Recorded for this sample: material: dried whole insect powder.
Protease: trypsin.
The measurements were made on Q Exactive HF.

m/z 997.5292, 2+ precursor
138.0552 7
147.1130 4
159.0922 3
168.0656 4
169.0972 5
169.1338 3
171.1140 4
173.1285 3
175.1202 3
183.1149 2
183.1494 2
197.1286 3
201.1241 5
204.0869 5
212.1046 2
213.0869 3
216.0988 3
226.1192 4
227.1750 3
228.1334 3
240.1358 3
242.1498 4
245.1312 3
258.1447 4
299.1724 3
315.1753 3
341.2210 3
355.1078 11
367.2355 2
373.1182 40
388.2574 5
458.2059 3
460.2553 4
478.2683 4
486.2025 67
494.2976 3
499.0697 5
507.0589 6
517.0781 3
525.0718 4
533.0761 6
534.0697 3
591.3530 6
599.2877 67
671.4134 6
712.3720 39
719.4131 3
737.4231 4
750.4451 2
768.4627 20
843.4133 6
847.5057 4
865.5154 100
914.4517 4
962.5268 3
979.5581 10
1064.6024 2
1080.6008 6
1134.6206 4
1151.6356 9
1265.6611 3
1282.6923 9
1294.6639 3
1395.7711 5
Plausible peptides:
1. C(pyrocam)ASALLLMATNPPPSVLQK, probability 70%
2. another sequence or form, probability 30%
Neutral mass: 1993.044 Da
Peaks accounted for:
y1 147.11
y3 388.26
y6 671.41
y7 768.46
y8 865.52
y9 979.56
y10 1080.60
y11 1151.64
y12 1282.69
y13 1395.77
b4 373.12
b5 486.20
b6 599.29
b7 712.37
b8 843.41
b9 914.45
y2-NH3 258.14
y8-H2O 847.51
y9-NH3 962.53
y11-NH3 1134.62
y12-NH3 1265.66
b4-H2O 355.11
a5 458.21
internal NP 212.10
internal TN 216.10
internal LL 227.18
internal LQ 242.15
internal LM 245.13
internal VLQ 341.22
internal PPPSV 478.27
internal PPSVL 494.30
internal PPPSVL 591.35